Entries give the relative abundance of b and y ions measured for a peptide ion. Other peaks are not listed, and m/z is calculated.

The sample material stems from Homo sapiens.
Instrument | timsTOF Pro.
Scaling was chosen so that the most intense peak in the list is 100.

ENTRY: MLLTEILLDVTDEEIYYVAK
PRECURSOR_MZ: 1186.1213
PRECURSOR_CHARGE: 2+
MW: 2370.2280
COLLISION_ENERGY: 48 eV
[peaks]
480.282/100.0 (y4)
1129.541/75.5 (y9)
588.306/52.0 (b5)
701.390/49.0 (b6)
1042.585/41.2 (b9)
643.345/32.3 (y5)
814.474/21.6 (b7)

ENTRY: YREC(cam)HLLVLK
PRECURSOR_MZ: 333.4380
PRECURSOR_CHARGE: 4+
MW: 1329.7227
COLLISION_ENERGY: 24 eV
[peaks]
260.197/100.0 (y2)
373.656/81.1 (b5^2)
472.349/34.3 (y4)
746.304/28.0 (b5)
449.214/14.0 (b3)
609.245/7.0 (b4)

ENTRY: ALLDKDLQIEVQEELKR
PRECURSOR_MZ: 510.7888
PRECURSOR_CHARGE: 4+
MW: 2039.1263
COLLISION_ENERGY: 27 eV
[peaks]
674.383/100.0 (y5)
451.259/73.4 (y7^2)
416.298/64.0 (y3)
871.968/58.8 (y14^2)
515.780/51.2 (y8^2)
298.213/50.7 (b3)
750.407/46.0 (y12^2)
656.361/43.6 (b6)
413.239/38.4 (b4)
572.322/37.5 (y9^2)
802.442/33.2 (y6)
1030.553/33.2 (y8)
901.510/30.3 (y7)
814.454/28.9 (y13^2)
545.341/25.6 (y4)
897.504/22.3 (b8)
769.445/21.3 (b7)
1143.637/11.8 (y9)

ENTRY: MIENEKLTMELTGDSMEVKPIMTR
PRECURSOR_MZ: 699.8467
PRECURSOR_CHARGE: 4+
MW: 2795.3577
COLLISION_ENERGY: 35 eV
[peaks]
844.507/100.0 (y7)
373.223/91.8 (y6^2)
480.247/80.3 (b8^2)
610.289/78.9 (b10^2)
973.550/73.5 (y8)
617.344/71.4 (y5)
422.757/69.4 (y7^2)
789.405/68.7 (y14^2)
617.260/68.0 (b5)
732.863/68.0 (y13^2)
745.439/67.3 (y6)
245.132/64.6 (b2)
374.174/64.0 (b3)
520.291/64.0 (y4)
858.439/61.2 (b7)
969.970/59.2 (y17^2)
682.339/55.1 (y12^2)
488.217/53.8 (b4)
545.767/53.8 (b9^2)
959.487/53.1 (b8)
853.926/49.0 (y15^2)
653.828/47.6 (y11^2)
407.207/46.9 (y3)
373.181/45.6 (b6^2)
1104.590/42.2 (y9)
1191.622/39.5 (y10)
552.799/36.7 (y9^2)
919.446/34.7 (y16^2)
1306.649/30.6 (y11)
596.315/29.9 (y10^2)
1219.570/13.6 (b10)

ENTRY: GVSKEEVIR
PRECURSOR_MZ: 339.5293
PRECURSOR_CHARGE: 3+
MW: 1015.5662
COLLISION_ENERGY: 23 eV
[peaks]
645.357/100.0 (y5)
387.229/66.2 (y6^2)
430.745/64.7 (y7^2)
387.271/52.5 (y3)
630.309/35.3 (b6)
516.314/31.7 (y4)
773.452/30.9 (y6)

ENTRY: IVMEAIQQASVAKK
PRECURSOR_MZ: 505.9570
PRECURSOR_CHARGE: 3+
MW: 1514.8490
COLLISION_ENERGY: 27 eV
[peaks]
701.890/100.0 (y13^2)
972.584/77.6 (y9)
859.500/66.4 (y8)
652.356/64.6 (y12^2)
445.313/61.2 (y4)
731.441/57.8 (y7)
544.280/53.5 (b5)
346.245/51.7 (y3)
532.345/51.7 (y5)
473.243/48.3 (b4)
657.364/46.6 (b6)
603.382/39.6 (y6)
785.423/16.4 (b7)

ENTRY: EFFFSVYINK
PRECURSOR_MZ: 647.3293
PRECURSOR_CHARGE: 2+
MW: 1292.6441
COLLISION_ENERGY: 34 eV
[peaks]
723.404/100.0 (y6)
571.255/48.8 (b4)
374.240/32.2 (y3)
424.187/28.8 (b3)
277.118/27.2 (b2)
537.303/25.0 (y4)
636.372/20.3 (y5)
261.156/20.0 (y2)
1017.540/10.6 (y8)
870.472/7.8 (y7)

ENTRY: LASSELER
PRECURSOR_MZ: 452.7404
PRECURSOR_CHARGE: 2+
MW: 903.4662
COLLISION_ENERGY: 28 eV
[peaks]
791.389/100.0 (y7)
720.352/61.6 (y6)
417.246/50.7 (y3)
546.288/47.3 (y4)
633.320/28.8 (y5)

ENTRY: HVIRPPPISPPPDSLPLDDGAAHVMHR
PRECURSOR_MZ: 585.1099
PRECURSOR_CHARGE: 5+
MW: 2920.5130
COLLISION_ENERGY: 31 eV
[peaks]
506.320/100.0 (b4)
547.827/83.4 (b10^2)
399.243/82.1 (b7^2)
611.293/67.5 (y11^2)
497.238/62.3 (y9^2)
596.353/57.6 (b11^2)
679.346/51.7 (y5)
455.785/46.4 (b8^2)
499.301/45.7 (b9^2)
821.420/44.4 (y7)
443.218/33.1 (y3)
542.287/25.8 (y4)
659.820/22.5 (y12^2)
878.441/17.2 (y8)
997.594/13.2 (b9)